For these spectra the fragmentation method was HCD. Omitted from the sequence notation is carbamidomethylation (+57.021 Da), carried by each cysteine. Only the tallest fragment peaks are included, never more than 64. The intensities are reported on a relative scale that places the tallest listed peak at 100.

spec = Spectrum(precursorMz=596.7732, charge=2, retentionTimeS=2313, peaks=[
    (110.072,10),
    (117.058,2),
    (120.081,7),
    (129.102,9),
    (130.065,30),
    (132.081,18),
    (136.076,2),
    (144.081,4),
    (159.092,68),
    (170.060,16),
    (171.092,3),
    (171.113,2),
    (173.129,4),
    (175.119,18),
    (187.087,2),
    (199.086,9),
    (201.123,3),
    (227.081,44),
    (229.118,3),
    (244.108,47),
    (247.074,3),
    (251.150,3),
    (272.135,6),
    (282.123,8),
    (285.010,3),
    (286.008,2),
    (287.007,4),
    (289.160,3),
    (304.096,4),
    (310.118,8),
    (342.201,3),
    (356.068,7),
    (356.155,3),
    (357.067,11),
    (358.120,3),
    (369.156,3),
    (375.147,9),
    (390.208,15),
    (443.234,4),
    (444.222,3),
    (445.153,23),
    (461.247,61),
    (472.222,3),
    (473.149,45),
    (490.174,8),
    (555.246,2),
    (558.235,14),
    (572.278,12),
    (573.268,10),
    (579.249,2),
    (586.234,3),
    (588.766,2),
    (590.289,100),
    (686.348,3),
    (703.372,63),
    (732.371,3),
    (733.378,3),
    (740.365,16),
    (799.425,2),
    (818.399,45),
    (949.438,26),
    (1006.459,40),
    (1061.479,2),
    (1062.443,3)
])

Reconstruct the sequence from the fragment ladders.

The precursor, m/z 596.7732 with charge state 2+, has neutral mass 1191.532 Da.

The y ladder begins at 19.018 (water plus a proton) and is read from the C-terminus:
y1 175.119: +156.101 = R
y2 289.160: +114.041 = N
y3 390.208: +101.048 = T
y4 461.247: +71.039 = A
y5 590.289: +129.042 = E
y6 703.372: +113.083 = L/I
y7 818.399: +115.027 = D
y8 949.438: +131.039 = M
y9 1006.459: +57.021 = G
Remainder from the last y ion to MH+: 186.08 = W

Beginning at a proton (1.007), read the b ions from the N-terminus:
b2 244.108: +243.101 = a gap that fits D + Q, or E + N, or G + W (order open)
b3 375.147: +131.039 = M
b4 490.174: +115.027 = D

The peptide in the match is WGMDIEATNR, at 1191.534 Da by calculation. These steps cannot tell L from I.

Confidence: 99%
Interpreted peaks:
175.12,y1+
289.16,y2+
390.21,y3+
461.25,y4+
590.29,y5+
703.37,y6+
818.40,y7+
949.44,y8+
1006.46,y9+
244.11,b2+
375.15,b3+
490.17,b4+
272.14,y2-NH3+
443.23,y4-H2O+
444.22,y4-NH3+
572.28,y5-H2O+
573.27,y5-NH3+
686.35,y6-NH3+
201.12,int. DI-CO
229.12,int. DI
247.07,int. MD
304.10,int. GMD
159.09,W immonium